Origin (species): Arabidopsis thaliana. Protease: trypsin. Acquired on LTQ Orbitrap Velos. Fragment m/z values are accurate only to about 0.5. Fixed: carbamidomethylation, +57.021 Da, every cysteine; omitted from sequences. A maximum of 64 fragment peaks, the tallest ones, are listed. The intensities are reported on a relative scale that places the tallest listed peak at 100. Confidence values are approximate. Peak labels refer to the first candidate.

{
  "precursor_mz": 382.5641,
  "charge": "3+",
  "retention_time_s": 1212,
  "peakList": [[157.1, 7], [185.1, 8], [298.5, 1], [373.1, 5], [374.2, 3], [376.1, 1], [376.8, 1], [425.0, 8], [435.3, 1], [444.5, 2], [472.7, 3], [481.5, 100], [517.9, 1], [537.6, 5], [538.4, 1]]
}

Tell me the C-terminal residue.
Lysine, written K.

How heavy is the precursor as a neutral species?
1144.670 Da, the result of (m/z minus 1.00728) times 3.

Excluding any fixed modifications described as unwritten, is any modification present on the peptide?
No, nothing to report.

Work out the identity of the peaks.
ion	m/z
y7 2+	425.0
y8 2+	481.5
b2	185.1
a2	157.1

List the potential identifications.
ALITKLTEEK
How sure: 0.99

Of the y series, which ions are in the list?
y7 and y8.

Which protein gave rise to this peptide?
Vesicle-associated protein 1-1 (PVA11, Q8VZ95), residues 196 to 205; the same sequence is also encoded elsewhere (other genes: 2).

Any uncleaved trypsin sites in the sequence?
Cleavage was missed after K5, for a total of 1.